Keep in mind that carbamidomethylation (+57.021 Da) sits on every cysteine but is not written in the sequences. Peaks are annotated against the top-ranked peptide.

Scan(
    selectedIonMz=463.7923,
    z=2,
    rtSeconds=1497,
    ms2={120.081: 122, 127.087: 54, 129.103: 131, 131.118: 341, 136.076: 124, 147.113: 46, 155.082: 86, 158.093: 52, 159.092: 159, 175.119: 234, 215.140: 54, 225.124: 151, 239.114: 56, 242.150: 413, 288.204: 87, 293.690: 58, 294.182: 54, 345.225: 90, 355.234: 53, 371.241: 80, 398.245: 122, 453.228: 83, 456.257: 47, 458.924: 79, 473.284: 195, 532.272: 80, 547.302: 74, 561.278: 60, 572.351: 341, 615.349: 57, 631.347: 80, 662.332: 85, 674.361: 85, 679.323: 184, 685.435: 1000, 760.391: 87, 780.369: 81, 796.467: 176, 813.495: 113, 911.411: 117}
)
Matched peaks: [(175.12, "y(1)"), (288.20, "y(2)"), (345.23, "y(3)"), (473.28, "y(4)"), (572.35, "y(5)"), (685.44, "y(6)"), (813.50, "y(7)"), (242.15, "b(2)"), (355.23, "b(3)"), (158.09, "y(1)-NH3"), (456.26, "y(4)-NH3"), (796.47, "y(7)-NH3"), (225.12, "b(2)-NH3")]
Candidate peptides:
* LQLVQGIR (99%)
Formula: C41H75N13O11 | Calculated mass: 925.5709 Da | Error: -0.9 ppm | Share of listed intensity explained: 53% | Backbone bonds with an ion: 7 of 7 | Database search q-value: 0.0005 | Protein match: Protein PAT1 homolog 1 (PATL1, Q86TB9) | Observed mass: 925.570 Da
Probable co-eluting peptide: LETHMTPEMFR [z=3] - y(3) 453.23, y(5) 679.32, y(6) 780.37, y(7) 911.41

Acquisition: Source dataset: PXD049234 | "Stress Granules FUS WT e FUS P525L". Organism(s): Homo sapiens. enzyme=trypsin. Fragmentation was carried out by HCD, with Orbitrap Exploris 480 as the instrument.